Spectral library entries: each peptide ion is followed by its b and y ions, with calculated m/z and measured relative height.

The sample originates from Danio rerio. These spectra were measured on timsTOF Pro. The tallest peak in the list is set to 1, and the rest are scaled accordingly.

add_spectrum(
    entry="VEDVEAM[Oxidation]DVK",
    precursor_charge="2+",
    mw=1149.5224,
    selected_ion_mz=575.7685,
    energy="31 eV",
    Mz=[229.1183,246.1812,344.1452,579.2807,708.3232,807.3917,905.3557,922.4186,1051.4612],
    h=[0.765,0.177,0.569,0.177,0.255,1.000,0.177,0.784,0.588],
    ion=["b(2)","y(2)","b(3)","y(5)","y(6)","y(7)","b(8)","y(8)","y(9)"]
)

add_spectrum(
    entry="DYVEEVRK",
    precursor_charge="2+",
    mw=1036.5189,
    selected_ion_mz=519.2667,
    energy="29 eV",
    Mz=[279.0975,303.2139,378.1660,402.2823,507.2086,531.3250,660.3675,759.4359,922.4993],
    h=[0.223,0.096,0.121,0.311,0.027,0.146,1.000,0.483,0.058],
    ion=["b(2)","y(2)","b(3)","y(3)","b(4)","y(4)","y(5)","y(6)","y(7)"]
)

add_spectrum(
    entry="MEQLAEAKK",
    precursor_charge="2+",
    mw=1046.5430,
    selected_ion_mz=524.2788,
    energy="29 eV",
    Mz=[261.0904,346.2449,389.1489,475.2875,502.2330,546.3246,573.2701,659.4086,773.3498,787.4672,901.4448,916.5098],
    h=[0.610,0.737,0.600,1.000,0.379,0.358,0.642,0.547,0.189,0.631,0.105,0.653],
    ion=["b(2)","y(3)","b(3)","y(4)","b(4)","y(5)","b(5)","y(6)","b(7)","y(7)","b(8)","y(8)"]
)

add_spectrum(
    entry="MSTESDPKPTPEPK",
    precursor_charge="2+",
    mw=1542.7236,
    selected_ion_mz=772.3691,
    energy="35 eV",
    Mz=[219.0798,244.1656,320.1275,449.1701,470.2609,571.3086,651.2290,668.3614,748.2818,796.4564,876.3768,893.5091,973.4295,1008.5360,1074.4772,1095.5681,1171.5299,1224.6107],
    h=[0.125,0.139,0.653,0.486,0.306,0.611,1.000,0.653,0.486,0.694,0.139,0.583,0.472,0.306,0.181,0.417,0.167,0.125],
    ion=["b(2)","y(2)","b(3)","b(4)","y(4)","y(5)","b(6)","y(6)","b(7)","y(7)","b(8)","y(8)","b(9)","y(9)","b(10)","y(10)","b(11)","y(11)"]
)